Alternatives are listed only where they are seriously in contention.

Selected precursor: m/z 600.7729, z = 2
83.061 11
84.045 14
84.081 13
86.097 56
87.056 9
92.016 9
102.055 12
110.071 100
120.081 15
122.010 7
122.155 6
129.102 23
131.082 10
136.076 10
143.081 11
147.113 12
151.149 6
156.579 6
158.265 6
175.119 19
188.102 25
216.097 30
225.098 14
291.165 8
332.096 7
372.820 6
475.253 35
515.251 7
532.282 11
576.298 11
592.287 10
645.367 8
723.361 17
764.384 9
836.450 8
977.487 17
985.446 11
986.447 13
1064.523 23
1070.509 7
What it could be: {"NTC[+45.9877]LFTPSGSK": "99%"}
Chemical formula: C50H81N13O17S2
Calculated monoisotopic mass: 1199.5315 Da
Share of listed intensity explained: 45%
Bonds covered: 7 of 10
Fragment ions: 84.081 = immonium K-NH3 | 86.097 = immonium L/I | 87.056 = a1 | 120.081 = immonium F | 129.102 = y1-H2O | 147.113 = y1 | 188.102 = a2 | 216.097 = b2 | 291.165 = y3 | 475.253 = y5 | 576.298 = y6 | 723.361 = y7 | 836.450 = y8 | 985.446 = y9 | 986.447 = y9 iso1

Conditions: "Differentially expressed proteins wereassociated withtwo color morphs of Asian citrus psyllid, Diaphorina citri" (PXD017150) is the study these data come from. This one is from Diaphorina citri. Proteins were proteolysed with trypsin. The measurements were made on Q Exactive.